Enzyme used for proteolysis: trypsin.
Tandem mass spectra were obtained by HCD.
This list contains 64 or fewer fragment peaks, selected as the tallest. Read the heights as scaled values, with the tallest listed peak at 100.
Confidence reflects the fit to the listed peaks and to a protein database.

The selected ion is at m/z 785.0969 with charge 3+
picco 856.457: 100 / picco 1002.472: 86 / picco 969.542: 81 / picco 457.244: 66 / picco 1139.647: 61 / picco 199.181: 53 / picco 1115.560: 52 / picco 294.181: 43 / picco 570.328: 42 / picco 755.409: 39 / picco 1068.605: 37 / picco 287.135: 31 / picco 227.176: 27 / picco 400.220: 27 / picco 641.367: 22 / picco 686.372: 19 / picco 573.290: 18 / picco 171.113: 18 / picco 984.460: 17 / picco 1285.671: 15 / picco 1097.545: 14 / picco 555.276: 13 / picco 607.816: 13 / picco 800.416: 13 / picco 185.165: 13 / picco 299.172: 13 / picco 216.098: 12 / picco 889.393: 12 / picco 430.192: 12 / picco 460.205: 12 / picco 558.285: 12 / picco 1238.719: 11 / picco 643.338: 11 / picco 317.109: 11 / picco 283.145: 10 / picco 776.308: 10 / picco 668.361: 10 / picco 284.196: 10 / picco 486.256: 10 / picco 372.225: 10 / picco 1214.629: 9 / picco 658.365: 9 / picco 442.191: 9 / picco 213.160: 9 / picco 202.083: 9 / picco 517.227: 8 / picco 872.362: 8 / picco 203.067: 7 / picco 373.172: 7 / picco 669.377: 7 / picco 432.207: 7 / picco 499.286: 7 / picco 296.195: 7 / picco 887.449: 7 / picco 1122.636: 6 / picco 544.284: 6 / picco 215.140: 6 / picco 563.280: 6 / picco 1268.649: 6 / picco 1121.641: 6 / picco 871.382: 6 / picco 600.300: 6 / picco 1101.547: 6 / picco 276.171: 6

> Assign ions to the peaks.
int(IG) at 171.113 | int(LV-28) at 185.165 | a2 at 199.181 | int(NS) at 202.083 | int(SD) at 203.067 | int(LV) at 213.160 | int(LT) at 215.140 | int(TN) at 216.098 | b2 at 227.176 | y2-18 at 276.171 | b3 at 284.196 | int(TNA) at 287.135 | y2 at 294.181 | int(NAL) at 299.172 | int(NSD) at 317.109 | int(IGSD) at 373.172 | int(LTNA) at 400.220 | int(DSIN) at 430.192 | y3 at 457.244 | b5 at 486.256 | b6-18 at 555.276 | y4 at 570.328 | b6 at 573.290 | y5 at 641.367 | b7-18 at 668.361 | b7 at 686.372 | y6 at 755.409 | b8 at 800.416 | y7 at 856.457 | b9 at 887.449 | y8 at 969.542 | b10-18 at 984.460 | b10 at 1002.472 | y9 at 1068.605 | b11-18 at 1097.545 | b11 at 1115.560 | y10-18 at 1121.641 | y10-18 isotope at 1122.636 | y10 at 1139.647 | b12 at 1214.629 | y11 at 1238.719 | b13-17 at 1268.649 | b13 at 1285.671

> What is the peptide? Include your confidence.
1. IIGSDSINSDLVAVLTNALYFK	99%

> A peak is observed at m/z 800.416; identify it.
m/z 800.416 represents b8, namely the first 8 residues (IIGSDSIN), charge 1+.